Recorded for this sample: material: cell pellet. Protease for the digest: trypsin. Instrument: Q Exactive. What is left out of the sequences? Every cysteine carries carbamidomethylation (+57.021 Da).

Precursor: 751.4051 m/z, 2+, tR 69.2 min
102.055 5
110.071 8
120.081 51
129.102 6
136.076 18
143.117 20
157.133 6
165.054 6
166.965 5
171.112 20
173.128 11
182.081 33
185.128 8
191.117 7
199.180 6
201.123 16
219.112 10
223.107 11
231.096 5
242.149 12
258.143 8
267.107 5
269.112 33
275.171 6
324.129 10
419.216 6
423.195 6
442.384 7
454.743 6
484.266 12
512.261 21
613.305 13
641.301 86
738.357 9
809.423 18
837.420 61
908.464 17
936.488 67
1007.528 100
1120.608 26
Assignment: AFVGHEPVVALLSY (99%)
Mods: none
Theoretical neutral mass: 1500.7977 Da
Error: -1.3 ppm
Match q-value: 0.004
Protein match: Phosphate acetyltransferase (HMPREF9195_00377, A0AA87NUD3)
Location: 198-211
Observed mass: 1500.796 Da
Order not fixed by the main ion series: A1-F2, V3-H5
What each peak is:
102.055 5 imm E
110.071 8 imm H
120.081 51 imm F
129.102 6 none
136.076 18 imm Y
143.117 20 int. VA-28
157.133 6 int. AL-28
165.054 6 none
166.965 5 none
171.112 20 int. VA
173.128 11 int. LS-28
182.081 33 y1
185.128 8 int. AL
191.117 7 a2
199.180 6 none
201.123 16 int. LS
219.112 10 b2
223.107 11 none
231.096 5 none
242.149 12 none
258.143 8 none
267.107 5 int. HE
269.112 33 y2
275.171 6 none
324.129 10 int. GHE
419.216 6 b8^2+
423.195 6 int. VGHE
442.384 7 none
454.743 6 none
484.266 12 a5
512.261 21 b5
613.305 13 a6
641.301 86 b6
738.357 9 b7
809.423 18 a8
837.420 61 b8
908.464 17 none
936.488 67 b9
1007.528 100 b10
1120.608 26 b11